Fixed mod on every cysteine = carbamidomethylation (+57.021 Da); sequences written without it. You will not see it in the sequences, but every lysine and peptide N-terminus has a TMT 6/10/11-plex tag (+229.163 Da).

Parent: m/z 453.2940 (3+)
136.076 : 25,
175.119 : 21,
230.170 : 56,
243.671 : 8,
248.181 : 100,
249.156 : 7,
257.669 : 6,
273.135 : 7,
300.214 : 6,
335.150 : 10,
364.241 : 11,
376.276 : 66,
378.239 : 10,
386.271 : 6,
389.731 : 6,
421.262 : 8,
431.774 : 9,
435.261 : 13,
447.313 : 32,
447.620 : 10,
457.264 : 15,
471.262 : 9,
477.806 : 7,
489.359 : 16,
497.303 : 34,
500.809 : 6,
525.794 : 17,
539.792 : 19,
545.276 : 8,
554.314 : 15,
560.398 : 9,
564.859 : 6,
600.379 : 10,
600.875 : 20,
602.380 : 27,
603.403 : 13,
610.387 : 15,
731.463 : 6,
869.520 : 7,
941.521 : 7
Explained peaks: 376.276: y1; 489.359: y2; 603.403: y3; 731.463: y4; 386.271: b1; 257.669: b2++; 378.239: b4++; 869.520: b5; 435.261: b5++; 497.303: b2-NH3; 249.156: b2-NH3++; 610.387: b3-NH3; 447.620: precursor-NH3+++; 230.170: whole tag
Rank 1: RQIQNIK, probability 0.99
Molecular formula: C54[13C]8H110N16[15N]2O15 | Precursor error: -0.4 ppm | Share of listed intensity explained: 39% | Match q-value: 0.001 | Protein match: REST corepressor 1 (RCOR1, Q9UKL0) | Protein positions: 350-356 | Protein's organism: Homo sapiens | Observed mass: 1356.860 Da | Order not shown by the fragments: none

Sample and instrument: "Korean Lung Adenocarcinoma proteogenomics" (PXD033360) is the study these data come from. The sample was prepared from Homo sapiens. Conditions of this sample: material: lung tissue; clinical group: never-smoker lung adenocarcinoma without EGFR or ALK alteration; extract: tryptic peptides, high-pH reversed-phase fraction, global proteome; fraction: 10. The digestion used trypsin. Spectra from Q Exactive, fragmentation method HCD.